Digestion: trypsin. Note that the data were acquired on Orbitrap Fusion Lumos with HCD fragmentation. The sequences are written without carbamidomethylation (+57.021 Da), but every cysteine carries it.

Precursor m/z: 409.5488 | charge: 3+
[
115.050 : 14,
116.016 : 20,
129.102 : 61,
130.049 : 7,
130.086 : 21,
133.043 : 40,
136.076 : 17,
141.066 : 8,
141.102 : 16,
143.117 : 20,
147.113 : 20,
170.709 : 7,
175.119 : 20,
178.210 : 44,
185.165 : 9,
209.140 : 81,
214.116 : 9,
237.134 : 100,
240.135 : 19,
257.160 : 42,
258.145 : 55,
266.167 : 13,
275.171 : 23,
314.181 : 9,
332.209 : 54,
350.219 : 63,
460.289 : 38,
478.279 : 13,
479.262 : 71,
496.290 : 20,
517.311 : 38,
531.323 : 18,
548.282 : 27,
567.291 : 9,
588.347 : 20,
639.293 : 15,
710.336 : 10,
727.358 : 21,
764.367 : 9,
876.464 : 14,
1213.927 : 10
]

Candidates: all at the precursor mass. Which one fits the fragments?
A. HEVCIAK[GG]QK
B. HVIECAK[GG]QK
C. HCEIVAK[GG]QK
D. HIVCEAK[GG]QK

Option B.

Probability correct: 99%
Peak assignments:
147.113	y1
275.171	y2
517.311	y3
588.347	y4
237.134	b2
350.219	b3
479.262	b4
240.135	b4 2+
639.293	b5
710.336	b6
129.102	y1-H2O
130.086	y1-NH3
257.160	y2-H2O
258.145	y2-NH3
332.209	b3-H2O
209.140	a2
314.181	internal AK[GG]
133.043	imm. C(cam)